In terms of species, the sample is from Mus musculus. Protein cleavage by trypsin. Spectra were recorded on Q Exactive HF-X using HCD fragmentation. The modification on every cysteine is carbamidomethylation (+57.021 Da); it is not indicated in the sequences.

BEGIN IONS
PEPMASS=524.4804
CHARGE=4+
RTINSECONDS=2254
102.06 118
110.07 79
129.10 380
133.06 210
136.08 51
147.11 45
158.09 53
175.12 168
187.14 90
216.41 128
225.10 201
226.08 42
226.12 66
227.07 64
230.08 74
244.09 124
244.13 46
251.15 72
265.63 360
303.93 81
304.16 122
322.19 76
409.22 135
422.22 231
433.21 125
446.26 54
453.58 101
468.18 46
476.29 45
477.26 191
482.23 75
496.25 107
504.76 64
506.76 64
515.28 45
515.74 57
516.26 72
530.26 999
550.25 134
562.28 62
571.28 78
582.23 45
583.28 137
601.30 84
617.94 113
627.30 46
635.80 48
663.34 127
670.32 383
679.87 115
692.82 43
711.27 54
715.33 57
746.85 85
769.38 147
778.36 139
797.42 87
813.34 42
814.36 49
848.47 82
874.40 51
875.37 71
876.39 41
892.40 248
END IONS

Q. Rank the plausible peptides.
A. DQSHNENEEDKVSSSSFR
ID confidence: high, 99%
Also possible: none found

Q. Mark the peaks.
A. y6 at 670.32; y1 at 175.12; y7 at 769.38; y5 at 583.28; y3 at 409.22; b2 at 244.09; imm. E at 102.06; y16+++ at 617.94; y4 at 496.25; imm. H at 110.07; y10++ at 571.28; y2 at 322.19; b2-NH3 at 227.07; y9++ at 506.76; y10-H2O++ at 562.28; b6 at 711.27; y1-NH3 at 158.09; y14++ at 814.36; y11++ at 635.80; b4 at 468.18; b5 at 582.23; y12++ at 692.82; b2-H2O at 226.08